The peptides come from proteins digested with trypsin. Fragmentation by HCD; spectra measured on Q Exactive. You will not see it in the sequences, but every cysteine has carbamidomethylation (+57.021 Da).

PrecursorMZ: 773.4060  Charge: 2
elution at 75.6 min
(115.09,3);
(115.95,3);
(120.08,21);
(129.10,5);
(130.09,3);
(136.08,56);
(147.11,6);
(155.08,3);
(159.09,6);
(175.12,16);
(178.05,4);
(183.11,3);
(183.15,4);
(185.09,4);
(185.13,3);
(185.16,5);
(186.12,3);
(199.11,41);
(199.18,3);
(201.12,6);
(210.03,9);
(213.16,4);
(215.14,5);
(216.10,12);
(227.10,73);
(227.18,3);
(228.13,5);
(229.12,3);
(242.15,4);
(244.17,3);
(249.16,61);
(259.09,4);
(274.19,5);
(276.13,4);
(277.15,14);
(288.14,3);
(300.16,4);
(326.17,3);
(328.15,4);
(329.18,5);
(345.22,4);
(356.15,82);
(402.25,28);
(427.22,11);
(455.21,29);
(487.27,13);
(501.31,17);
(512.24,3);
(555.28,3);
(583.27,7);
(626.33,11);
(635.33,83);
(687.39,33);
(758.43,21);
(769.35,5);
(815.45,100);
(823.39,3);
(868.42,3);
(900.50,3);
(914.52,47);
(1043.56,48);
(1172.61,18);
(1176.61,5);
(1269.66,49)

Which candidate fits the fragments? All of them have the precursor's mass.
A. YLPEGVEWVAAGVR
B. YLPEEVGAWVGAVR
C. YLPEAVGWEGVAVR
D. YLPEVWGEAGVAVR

B - YLPEEVGAWVGAVR. b and y ion matches: 9 for A, 14 for B, 9 for C and 10 for D.

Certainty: 0.99
Ions assigned:
136.08	Imm-Y
159.09	Imm-W
175.12	y1
199.11	internal-PE-28
201.12	internal-EV-28
227.10	internal-PE
228.13	internal-VGA
229.12	internal-EV
249.16	a2
259.09	internal-EE
274.19	y2
277.15	b2
345.22	y3
356.15	internal-PEE
402.25	y4
455.21	internal-PEEV
501.31	y5
512.24	internal-PEEVG
583.27	internal-PEEVGA
626.33	y12-18(2+)
635.33	y12(2+)
687.39	y6
758.43	y7
815.45	y8
914.52	y9
1043.56	y10
1172.61	y11
1269.66	y12